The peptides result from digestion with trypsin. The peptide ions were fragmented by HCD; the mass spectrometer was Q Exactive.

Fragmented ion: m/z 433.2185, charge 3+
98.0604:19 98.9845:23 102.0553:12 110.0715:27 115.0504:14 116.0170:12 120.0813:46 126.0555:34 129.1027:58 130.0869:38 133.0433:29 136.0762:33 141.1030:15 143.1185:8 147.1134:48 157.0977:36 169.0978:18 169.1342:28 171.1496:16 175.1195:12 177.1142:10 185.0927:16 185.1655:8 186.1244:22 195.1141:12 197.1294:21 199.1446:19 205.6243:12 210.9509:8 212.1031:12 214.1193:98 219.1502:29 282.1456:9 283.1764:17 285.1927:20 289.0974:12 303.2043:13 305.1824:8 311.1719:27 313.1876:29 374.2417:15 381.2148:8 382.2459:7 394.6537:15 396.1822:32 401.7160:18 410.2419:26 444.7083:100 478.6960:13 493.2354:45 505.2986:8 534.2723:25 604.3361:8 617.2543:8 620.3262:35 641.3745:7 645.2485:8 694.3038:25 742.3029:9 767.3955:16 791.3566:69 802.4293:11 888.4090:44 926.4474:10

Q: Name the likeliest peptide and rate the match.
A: GGVVPPPC(+57.02)C(+57.02)AGVK
Probability: 99%

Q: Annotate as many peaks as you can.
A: 115.0504 b2, 129.1027 y1-H2O, 130.0869 y1-NH3, 133.0433 Imm-C(cam), 147.1134 y1, 157.0977 int GV, 169.1342 int VP-CO, 171.1496 int VV-CO, 186.1244 a3, 195.1141 int PP, 197.1294 int VP, 199.1446 int VV, 214.1193 b3, 285.1927 y3-H2O, 289.0974 int C(+57.02)AG, 303.2043 y3, 313.1876 b4, 374.2417 y4, 382.2459 a5, 396.1822 y7^2, 410.2419 b5, 444.7083 y8^2, 493.2354 y9^2, 534.2723 y5, 645.2485 int PC(+57.02)C(+57.02)AGV, 694.3038 y6, 791.3566 y7, 888.4090 y8